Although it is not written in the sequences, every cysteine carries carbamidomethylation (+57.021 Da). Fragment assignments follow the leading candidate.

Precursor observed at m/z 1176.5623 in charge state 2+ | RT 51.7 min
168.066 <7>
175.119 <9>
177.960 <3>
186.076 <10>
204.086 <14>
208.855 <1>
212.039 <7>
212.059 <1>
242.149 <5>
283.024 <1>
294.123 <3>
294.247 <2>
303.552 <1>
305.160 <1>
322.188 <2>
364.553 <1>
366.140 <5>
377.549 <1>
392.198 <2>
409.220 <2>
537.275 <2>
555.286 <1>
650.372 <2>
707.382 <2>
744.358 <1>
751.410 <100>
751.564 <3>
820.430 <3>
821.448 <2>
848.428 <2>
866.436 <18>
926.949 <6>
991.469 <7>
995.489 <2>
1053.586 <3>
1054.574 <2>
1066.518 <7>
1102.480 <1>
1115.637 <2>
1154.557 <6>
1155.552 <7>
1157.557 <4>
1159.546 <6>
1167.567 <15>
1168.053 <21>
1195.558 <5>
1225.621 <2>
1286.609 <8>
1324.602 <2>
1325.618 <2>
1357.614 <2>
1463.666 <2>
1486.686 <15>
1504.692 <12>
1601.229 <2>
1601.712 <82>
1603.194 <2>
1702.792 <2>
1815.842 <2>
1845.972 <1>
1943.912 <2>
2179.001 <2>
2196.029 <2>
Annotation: 175.119 (y1 +R), 322.188 (y2 +F), 409.220 (y3 +S), 537.275 (y4 +Q), 751.410 (y6 +TL), 866.436 (y7 +N(deam)), 995.489 (y8 +E), 1066.518 (y9 +A), 1195.558 (y10 +E), 1324.602 (y11 +E), 926.949 (y15 2+), 991.469 (y16 2+ +E), 242.149 (b2 +LQ), 744.358 (b6), 1157.557 (b9 +QRE), 1286.609 (b10 +E), 1486.686 (b12 +AE), 1601.712 (b13 +N(deam)), 1815.842 (b15 +TL), 1943.912 (b16 +Q), 305.160 (y2-NH3), 392.198 (y3-NH3), 848.428 (y7-H2O), 1463.666 (y12-NH3), 1167.567 (p-H2O 2+), 1168.053 (p-NH3 2+)
Match: LQEEMLQREEAEN(deam)TLQSFR - 0.99
Calculated mass: 2351.1063 Da | Precursor mass error: +1.6 ppm | Backbone bonds with an ion: 14 of 18 | Protein match: Vimentin (VIM, P08670) | Protein positions: 189-207 | Organism: Homo sapiens | Order not shown by the fragments: L1-Q2, M5-L6, Q7-R8, T14-L15

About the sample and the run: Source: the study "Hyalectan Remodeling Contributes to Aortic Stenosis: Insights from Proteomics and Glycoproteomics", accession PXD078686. Organism of origin: Homo sapiens. Recorded for this sample: material: aortic valve leaflet; extract: 4 M guanidine hydrochloride extract (core matrisome), deglycosylated. The digest was prepared with trypsin. These are HCD spectra acquired on Q Exactive HF.